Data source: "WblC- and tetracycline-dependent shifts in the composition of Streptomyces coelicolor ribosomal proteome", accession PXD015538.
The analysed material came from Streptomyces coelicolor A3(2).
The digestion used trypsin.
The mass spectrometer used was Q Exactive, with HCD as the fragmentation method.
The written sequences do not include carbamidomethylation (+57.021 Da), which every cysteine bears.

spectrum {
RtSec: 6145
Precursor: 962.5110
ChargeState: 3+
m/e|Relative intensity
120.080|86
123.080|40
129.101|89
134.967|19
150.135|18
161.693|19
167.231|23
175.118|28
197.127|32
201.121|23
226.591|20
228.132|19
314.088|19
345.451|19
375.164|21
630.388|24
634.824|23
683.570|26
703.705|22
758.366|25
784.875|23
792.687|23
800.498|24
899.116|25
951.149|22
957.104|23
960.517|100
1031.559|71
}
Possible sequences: {"AGVM[+15.9949]VVNAPTSNIVTAAELACGLIVATAR": "90%"}
Modified residues: oxidation on M4; Molecular formula: C123H213N35O40S2; Calculated mass: 2884.5150 Da; Share of listed intensity explained: 34%; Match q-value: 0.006; Source protein: D-3-phosphoglycerate dehydrogenase (serA, Q9Z564); Taxon: Streptomyces coelicolor; Neutral mass: 2884.511 Da
Assignments: 175.118 -> y1, 228.132 -> b3, 375.164 -> b4, 630.388 -> y6, 758.366 -> b8, 800.498 -> y8, 960.517 -> y9, 1031.559 -> y10